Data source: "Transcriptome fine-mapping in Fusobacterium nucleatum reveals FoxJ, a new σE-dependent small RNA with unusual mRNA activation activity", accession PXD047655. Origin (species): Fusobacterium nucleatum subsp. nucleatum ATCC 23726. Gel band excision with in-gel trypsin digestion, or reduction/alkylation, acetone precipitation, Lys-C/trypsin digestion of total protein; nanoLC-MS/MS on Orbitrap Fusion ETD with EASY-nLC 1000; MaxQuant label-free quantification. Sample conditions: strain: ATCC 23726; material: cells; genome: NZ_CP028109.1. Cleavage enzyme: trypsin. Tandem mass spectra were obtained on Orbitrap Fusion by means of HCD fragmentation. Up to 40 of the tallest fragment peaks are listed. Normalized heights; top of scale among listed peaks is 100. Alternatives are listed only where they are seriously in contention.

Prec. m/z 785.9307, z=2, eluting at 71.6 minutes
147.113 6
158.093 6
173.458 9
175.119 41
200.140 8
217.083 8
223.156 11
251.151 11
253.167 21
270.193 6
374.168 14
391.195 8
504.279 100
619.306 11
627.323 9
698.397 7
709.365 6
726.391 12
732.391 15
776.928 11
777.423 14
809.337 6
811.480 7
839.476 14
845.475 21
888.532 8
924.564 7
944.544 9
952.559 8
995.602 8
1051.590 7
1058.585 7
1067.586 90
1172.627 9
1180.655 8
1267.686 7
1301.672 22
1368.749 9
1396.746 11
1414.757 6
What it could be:
* IRENNVIIDISER (0.99)
Molecular formula: C66H115N21O23
Bond coverage: 10 of 12
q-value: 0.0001
Taxon: Fusobacterium nucleatum
Order not shown by the fragments: I1-R2, S11-E12
Ions assigned:
mz,ion
504.279,y4
1067.586,b9
175.119,y1
1301.672,y11
253.167,b2-NH3
845.475,y7
732.391,y6
839.476,b7
777.423,precursor-NH3 2+
374.168,y3-NH3
726.391,b6
1396.746,b12
776.928,precursor-H2O 2+
619.306,y5
627.323,b5
1172.627,y10
944.544,y8
1368.749,a12
391.195,y3
217.083,internal SE
952.559,b8
811.480,a7
698.397,a6
1058.585,y9
924.564,a8
158.093,y1-NH3
270.193,b2
709.365,b6-NH3